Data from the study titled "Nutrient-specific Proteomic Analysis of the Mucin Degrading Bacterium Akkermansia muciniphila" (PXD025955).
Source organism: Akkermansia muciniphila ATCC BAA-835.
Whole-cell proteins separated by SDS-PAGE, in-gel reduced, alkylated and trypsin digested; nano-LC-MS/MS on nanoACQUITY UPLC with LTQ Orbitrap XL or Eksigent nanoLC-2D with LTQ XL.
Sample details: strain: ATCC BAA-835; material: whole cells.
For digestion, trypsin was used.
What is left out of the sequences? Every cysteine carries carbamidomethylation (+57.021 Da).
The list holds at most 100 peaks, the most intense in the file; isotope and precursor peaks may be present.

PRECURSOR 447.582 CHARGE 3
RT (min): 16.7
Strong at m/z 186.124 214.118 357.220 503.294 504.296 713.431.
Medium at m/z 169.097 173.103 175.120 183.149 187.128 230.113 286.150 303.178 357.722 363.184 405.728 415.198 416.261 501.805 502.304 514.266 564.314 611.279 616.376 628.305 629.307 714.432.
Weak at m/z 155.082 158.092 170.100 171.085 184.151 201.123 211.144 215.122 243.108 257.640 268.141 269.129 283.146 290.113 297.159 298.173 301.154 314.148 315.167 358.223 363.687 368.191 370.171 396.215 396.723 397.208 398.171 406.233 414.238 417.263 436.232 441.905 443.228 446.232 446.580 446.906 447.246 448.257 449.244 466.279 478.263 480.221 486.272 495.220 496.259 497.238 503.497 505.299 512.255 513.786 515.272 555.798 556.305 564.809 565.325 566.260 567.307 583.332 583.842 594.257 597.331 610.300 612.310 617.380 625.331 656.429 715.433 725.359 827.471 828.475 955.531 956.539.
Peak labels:
y1	175.120
y2	303.178
y3	416.261
y4	503.294
y5	616.376
y6	713.431
y6 2+	357.220
y7	827.471
y7 2+	414.238
y9	955.531
y9 2+	478.263
y10 2+	513.786
y11 2+	564.314
b2	214.118
b3	315.167
b5	443.228
b6	514.266
b7	628.305
b8	725.359
y1-NH3	158.092
y2-NH3	286.150
y4-NH3	486.272
y7-NH3 2+	405.728
y11-NH3 2+	555.798
b3-H2O	297.159
b4-H2O	368.191
b6-H2O	496.259
b6-NH3	497.238
b7-H2O	610.300
b7-NH3	611.279
a2	186.124
precursor-NH3 3+	441.905
internal PI-CO	183.149
internal VT	201.123
internal PI	211.144
internal TAG	230.113
internal GAN	243.108
internal AGAN	314.148
internal PI-CO M+1	184.151
a2 M+1	187.128
b2 M+1	215.122
y6 2+ M+1	357.722
y6 2+ M+2	358.223
y7-NH3 2+ M+1	406.233
y3 M+1	417.263
y4 M+1	504.296
y4 M+2	505.299
b6 M+1	515.272
y11-NH3 2+ M+1	556.305
y5 M+1	617.380
b7 M+1	629.307
y6 M+1	714.432
y6 M+2	715.433
y7 M+1	828.475
y9 M+1	956.539
Top candidate: NVTAGANPISLQR (prob. 0.99)
Mods: none | Explained intensity: 79% | Bond coverage: 11 of 12 | Protein: Chaperonin GroEL (groEL, B2UKV8) | Neutral mass: 1339.724 Da | Order taken from the database: N1-V2